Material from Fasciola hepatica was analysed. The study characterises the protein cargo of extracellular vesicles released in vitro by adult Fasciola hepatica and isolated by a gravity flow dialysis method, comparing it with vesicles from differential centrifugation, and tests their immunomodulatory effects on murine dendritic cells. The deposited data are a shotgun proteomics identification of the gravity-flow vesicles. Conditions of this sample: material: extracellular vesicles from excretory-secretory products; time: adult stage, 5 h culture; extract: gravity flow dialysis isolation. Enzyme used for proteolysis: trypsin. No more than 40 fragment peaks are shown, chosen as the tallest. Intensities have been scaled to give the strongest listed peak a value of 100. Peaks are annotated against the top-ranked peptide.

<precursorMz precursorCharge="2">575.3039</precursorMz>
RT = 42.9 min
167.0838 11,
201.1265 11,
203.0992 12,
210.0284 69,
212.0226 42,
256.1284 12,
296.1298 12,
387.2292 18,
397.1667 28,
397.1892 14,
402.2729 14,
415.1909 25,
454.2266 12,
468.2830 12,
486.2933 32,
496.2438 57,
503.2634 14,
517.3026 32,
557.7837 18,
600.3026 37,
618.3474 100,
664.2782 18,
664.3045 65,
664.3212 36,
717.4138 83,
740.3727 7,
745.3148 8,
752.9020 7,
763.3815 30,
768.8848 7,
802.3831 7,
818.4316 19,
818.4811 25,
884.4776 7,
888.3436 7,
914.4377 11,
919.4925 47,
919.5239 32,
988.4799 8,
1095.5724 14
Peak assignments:
402.27: y(4)
517.30: y(5)
618.35: y(6)
717.41: y(7)
919.52: y(9)
201.13: y(2)-NH3
914.44: b(9)-H2O
203.10: a(2)
Proposed sequence: ETTTVTDALAK
Est. probability: 99%
Other possibilities: nothing close
Modified residues: none
Backbone bonds with an ion: 5 of 10
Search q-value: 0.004
Species: Fasciola hepatica